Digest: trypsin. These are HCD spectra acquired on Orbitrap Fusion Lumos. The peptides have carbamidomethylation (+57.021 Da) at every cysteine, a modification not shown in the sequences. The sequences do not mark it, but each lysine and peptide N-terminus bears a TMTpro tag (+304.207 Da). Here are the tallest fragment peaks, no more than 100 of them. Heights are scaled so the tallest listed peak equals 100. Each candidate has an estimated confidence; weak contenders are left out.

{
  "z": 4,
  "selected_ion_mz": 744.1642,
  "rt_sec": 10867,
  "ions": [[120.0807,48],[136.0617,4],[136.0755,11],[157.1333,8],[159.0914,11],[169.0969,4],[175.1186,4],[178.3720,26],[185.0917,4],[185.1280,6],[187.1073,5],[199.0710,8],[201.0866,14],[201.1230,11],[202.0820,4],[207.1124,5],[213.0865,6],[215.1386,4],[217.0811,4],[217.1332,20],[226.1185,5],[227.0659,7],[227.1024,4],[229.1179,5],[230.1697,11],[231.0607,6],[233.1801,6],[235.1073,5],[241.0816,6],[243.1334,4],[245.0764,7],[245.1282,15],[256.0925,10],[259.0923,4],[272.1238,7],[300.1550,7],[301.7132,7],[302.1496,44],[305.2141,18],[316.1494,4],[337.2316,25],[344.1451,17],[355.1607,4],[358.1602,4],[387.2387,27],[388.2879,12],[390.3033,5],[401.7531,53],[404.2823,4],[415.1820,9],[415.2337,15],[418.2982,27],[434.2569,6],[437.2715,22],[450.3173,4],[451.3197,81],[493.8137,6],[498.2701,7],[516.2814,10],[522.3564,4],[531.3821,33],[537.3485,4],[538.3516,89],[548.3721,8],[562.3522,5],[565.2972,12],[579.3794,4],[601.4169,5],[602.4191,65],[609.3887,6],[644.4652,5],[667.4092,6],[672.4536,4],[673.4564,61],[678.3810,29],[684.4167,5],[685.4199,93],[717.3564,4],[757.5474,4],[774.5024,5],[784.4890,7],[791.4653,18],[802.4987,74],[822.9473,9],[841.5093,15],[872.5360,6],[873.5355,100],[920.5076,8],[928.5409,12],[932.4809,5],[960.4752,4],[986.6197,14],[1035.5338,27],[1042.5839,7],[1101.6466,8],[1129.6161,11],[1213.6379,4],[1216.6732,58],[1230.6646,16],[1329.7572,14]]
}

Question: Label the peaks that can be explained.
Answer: Imm-F = 120.0807; internal LA-28 = 157.1333; internal LA = 185.1280; internal AE = 201.0866; internal ID-28 = 201.1230; internal SN = 202.0820; internal FS-28 = 207.1124; internal IT = 215.1386; internal PF-28 = 217.1332; internal ID = 229.1179; internal DD = 231.0607; internal FS = 235.1073; internal PF = 245.1282; internal AAE = 272.1238; internal AID = 300.1550; internal PFG = 302.1496; whole tag = 305.2141; internal IDD = 344.1451; a1 = 390.3033; internal AIDD = 415.1820; internal IPFG = 415.2337; b1 = 418.2982; y1 = 451.3197; internal PFGIT = 516.2814; b2 = 531.3821; y2 = 538.3516; b3 = 602.4191; y3-18 = 667.4092; b4 = 673.4564; y3 = 685.4199; a5 = 774.5024; y4 = 784.4890; b5 = 802.4987; y13^2+ = 822.9473; y5 = 841.5093; b6 = 873.5355; y6 = 928.5409; b7 = 986.6197; y7 = 1042.5839; b8 = 1101.6466; y8 = 1129.6161; y9-17 = 1213.6379; b9 = 1216.6732; y9 = 1230.6646; b10 = 1329.7572

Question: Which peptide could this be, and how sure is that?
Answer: LLAAEAIDDIPFGITSNSGVFSK 99%

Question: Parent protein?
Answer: Protein disulfide-isomerase (P4hb, P09103), residues 175 to 197.

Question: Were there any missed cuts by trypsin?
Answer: No, none.

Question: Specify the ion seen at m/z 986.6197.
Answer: m/z: 986.6197 | Ion: b7 | Description: the first 7 residues (LLAAEAI), charge 1+